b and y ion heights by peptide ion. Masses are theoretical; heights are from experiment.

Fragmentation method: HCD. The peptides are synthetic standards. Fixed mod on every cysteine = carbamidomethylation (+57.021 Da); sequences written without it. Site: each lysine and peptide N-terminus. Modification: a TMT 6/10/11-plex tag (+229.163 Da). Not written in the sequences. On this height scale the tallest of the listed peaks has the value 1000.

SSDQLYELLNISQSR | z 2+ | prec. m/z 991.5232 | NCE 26
175.119 <106> y(1)+
262.151 <64> y(2)+
317.202 <106> b(1)+
404.234 <64> b(2)+
477.242 <234> y(4)+
519.261 <1000> b(3)+
590.326 <106> y(5)+
647.320 <128> b(4)+
704.369 <213> y(6)+
760.404 <170> b(5)+
817.453 <128> y(7)+
923.467 <170> b(6)+
930.537 <234> y(8)+
1052.510 <213> b(7)+
1059.579 <170> y(9)+
1165.594 <170> b(8)+
1222.643 <149> y(10)+
1278.678 <192> b(9)+
1335.727 <106> y(11)+
1392.721 <213> b(10)+
1463.785 <660> y(12)+
1505.805 <149> b(11)+
1592.837 <64> b(12)+
1665.844 <85> y(14)+

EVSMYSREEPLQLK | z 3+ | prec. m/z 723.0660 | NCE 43
359.213 <900> b(1)+
376.276 <1000> y(1)+
458.281 <400> b(2)+
489.360 <450> y(2)+
541.779 <130> b(7)++
545.313 <620> b(3)+
606.300 <50> b(8)++
617.418 <260> y(3)+
670.821 <170> b(9)++
676.354 <690> b(4)+
730.502 <100> y(4)+
827.555 <270> y(5)+
839.417 <330> b(5)+
904.993 <50> y(13)++
926.449 <80> b(6)+

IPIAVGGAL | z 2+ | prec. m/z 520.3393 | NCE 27
132.102 <175> y(1)+
203.139 <225> y(2)+
260.160 <75> y(3)+
317.182 <113> y(4)+
343.254 <150> b(1)+
416.250 <75> y(5)+
553.391 <163> b(3)+
624.428 <1000> b(4)+
723.497 <413> b(5)+
780.518 <188> b(6)+
837.540 <487> b(7)+
908.577 <213> b(8)+

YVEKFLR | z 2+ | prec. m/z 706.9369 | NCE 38
175.119 <1000> y(1)+
288.203 <110> y(2)+
393.234 <580> b(1)+
396.768 <160> y(4)++
435.271 <110> y(3)+
489.805 <190> b(4)++
492.302 <260> b(2)+
510.824 <40> y(6)++
563.339 <330> b(5)++
619.881 <290> b(6)++
621.345 <340> b(3)+
792.529 <290> y(4)+
921.572 <150> y(5)+
978.602 <100> b(4)+
1020.640 <220> y(6)+
1125.671 <130> b(5)+

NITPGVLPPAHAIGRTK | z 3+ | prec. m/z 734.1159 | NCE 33
317.216 <10> y(3)++
344.213 <680> b(1)+
376.276 <190> y(1)+
402.269 <10> y(5)++
437.787 <20> y(6)++
457.297 <450> b(2)+
477.323 <70> y(2)+
506.317 <80> y(7)++
541.835 <20> y(8)++
558.345 <660> b(3)+
590.362 <180> y(9)++
638.888 <1000> y(10)++
663.890 <30> b(11)++
690.446 <60> y(4)+
695.430 <130> y(11)++
712.419 <470> b(5)+
744.964 <20> y(12)++
773.475 <30> y(13)++
803.530 <80> y(5)+
811.488 <510> b(6)+
822.001 <260> y(14)++
872.525 <70> y(15)++
874.567 <130> y(6)+
924.572 <370> b(7)+
1011.626 <130> y(7)+
1082.663 <70> y(8)+
1118.677 <50> b(9)+
1179.716 <330> y(9)+
1189.714 <30> b(10)+
1276.769 <680> y(10)+
1389.853 <100> y(11)+
1488.921 <50> y(12)+
1642.995 <90> y(14)+

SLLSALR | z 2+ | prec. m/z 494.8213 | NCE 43
175.119 <1000> y(1)+
288.203 <60> y(2)+
317.202 <360> b(1)+
359.240 <80> y(3)+
430.286 <600> b(2)+
446.272 <120> y(4)+
543.370 <510> b(3)+
559.356 <90> y(5)+
630.402 <660> b(4)+
672.440 <70> y(6)+
701.440 <180> b(5)+

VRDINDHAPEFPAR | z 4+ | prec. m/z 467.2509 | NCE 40
172.108 <10> y(3)++
175.119 <140> y(1)+
243.174 <10> b(2)++
246.156 <20> y(2)+
300.687 <90> b(3)++
329.239 <10> b(1)+
343.209 <160> y(3)+
357.229 <10> b(4)++
358.690 <30> y(6)++
360.531 <20> b(7)+++
414.250 <100> b(5)++
471.764 <1000> b(6)++
490.277 <240> y(4)+
540.293 <130> b(7)++
575.812 <30> b(8)++
600.367 <20> b(3)+
619.320 <140> y(5)+
716.373 <160> y(6)+
787.410 <30> y(7)+
827.494 <30> b(5)+
942.521 <60> b(6)+